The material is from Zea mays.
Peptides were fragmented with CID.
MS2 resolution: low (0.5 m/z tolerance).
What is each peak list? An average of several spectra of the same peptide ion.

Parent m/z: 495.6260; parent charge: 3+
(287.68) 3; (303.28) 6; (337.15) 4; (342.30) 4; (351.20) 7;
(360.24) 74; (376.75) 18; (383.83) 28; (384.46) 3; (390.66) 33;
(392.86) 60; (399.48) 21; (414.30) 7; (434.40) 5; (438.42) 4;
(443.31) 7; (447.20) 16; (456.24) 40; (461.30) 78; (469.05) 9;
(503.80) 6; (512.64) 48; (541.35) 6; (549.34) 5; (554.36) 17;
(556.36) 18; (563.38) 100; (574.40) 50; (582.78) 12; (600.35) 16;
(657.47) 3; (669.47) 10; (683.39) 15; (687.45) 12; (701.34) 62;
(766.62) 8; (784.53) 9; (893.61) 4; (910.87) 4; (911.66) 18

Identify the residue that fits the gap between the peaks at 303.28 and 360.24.
Subtraction gives 56.96, which matches the residue mass of glycine (G) (57.02).

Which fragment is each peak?
y_2 +QR at 303.28, y_3 +G at 360.24, y_4 +T at 461.30, y_5 +L at 574.40, y_5 2+ at 287.68, y_6 +L at 687.45, y_7 +P at 784.53, y_7 2+ at 392.86, b_2 +[+229.1629]-LA at 414.30, b_4 +AD at 600.35, b_5 +T at 701.34, b_7 +PL at 911.66, b_7 2+ at 456.24, b_8 2+ +L at 512.64, b_9 2+ +T at 563.38, y_3-H2O at 342.30, y_5-H2O at 556.36, y_6-H2O at 669.47, y_7-H2O 2+ at 383.83, y_8-H2O 2+ at 434.40, b_5-H2O at 683.39, b_6-H2O 2+ at 390.66, b_7-H2O at 893.61, b_8-H2O 2+ at 503.80, b_9-H2O 2+ at 554.36, b_10-H2O 2+ at 582.78

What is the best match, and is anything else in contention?
[+229.1629]-LAADTPLLTGQR [high, 99%]